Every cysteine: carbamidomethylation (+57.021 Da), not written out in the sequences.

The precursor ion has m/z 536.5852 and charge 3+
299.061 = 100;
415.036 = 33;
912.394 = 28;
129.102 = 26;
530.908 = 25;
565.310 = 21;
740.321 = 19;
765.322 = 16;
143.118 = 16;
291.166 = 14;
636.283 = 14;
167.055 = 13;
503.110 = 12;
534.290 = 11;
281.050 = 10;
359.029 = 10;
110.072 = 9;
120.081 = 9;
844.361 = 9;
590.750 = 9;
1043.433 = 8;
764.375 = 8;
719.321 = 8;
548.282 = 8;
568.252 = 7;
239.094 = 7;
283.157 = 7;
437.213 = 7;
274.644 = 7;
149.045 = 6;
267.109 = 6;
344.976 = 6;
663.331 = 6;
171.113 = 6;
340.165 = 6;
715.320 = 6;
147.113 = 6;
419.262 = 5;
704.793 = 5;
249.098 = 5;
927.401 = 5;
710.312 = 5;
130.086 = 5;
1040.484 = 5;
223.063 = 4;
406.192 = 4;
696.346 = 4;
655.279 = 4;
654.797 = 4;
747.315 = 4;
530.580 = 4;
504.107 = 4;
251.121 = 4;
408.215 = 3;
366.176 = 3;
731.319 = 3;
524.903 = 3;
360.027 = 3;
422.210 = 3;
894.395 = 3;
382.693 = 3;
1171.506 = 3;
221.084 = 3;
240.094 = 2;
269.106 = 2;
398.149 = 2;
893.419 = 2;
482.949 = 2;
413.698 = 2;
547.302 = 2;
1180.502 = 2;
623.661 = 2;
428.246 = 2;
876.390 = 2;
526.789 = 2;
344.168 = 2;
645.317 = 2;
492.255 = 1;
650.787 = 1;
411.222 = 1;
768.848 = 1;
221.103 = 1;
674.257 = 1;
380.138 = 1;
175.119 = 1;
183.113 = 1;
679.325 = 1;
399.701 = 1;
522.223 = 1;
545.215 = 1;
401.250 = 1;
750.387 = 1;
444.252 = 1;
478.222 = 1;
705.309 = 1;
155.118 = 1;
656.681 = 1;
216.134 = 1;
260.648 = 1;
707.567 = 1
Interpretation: KAVEHMFETEDGSK (0.99)
PTMs: none
Formula: C68H106N18O25S
Calculated mass: 1606.7297 Da
Precursor mass error: +2.5 ppm
Matched intensity: 44%
Bonds covered: 10 of 13
Observed mass: 1606.734 Da
Residues the ladder does not order: A2-V3, T9-E10, G12-S13
Ions assigned: 147.11 y1 +K | 291.17 y3 +GS | 406.19 y4 +D | 636.28 y6 +TE | 765.32 y7 +E | 912.39 y8 +F | 1043.43 y9 +M | 522.22 y9++ | 1180.50 y10 +H | 590.75 y10++ | 655.28 y11++ +E | 740.32 y13++ +AV | 428.25 b4 | 565.31 b5 +H | 283.16 b5++ | 696.35 b6 +M | 422.21 b7++ +F | 731.32 b13++ | 129.10 y1-H2O | 130.09 y1-NH3 | 216.13 y2-H2O | 747.32 y7-H2O | 894.40 y8-H2O | 183.11 b2-NH3 | 411.22 b4-NH3 | 547.30 b5-H2O | 548.28 b5-NH3 | 274.64 b5-NH3++ | 679.33 b6-NH3 | 340.17 b6-NH3++ | 413.70 b7-NH3++ | 478.22 b8-NH3++ | 650.79 b11-NH3++ | 530.58 parent-H2O+++ | 530.91 parent-NH3+++ | 366.18 internal VEH | 380.14 internal EHM-H2O | 398.15 internal EHM | 437.21 internal AVEH | 545.22 internal EHMF | 110.07 immonium H | 120.08 immonium F

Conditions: The sample material stems from Homo sapiens. Peptides were fragmented with HCD.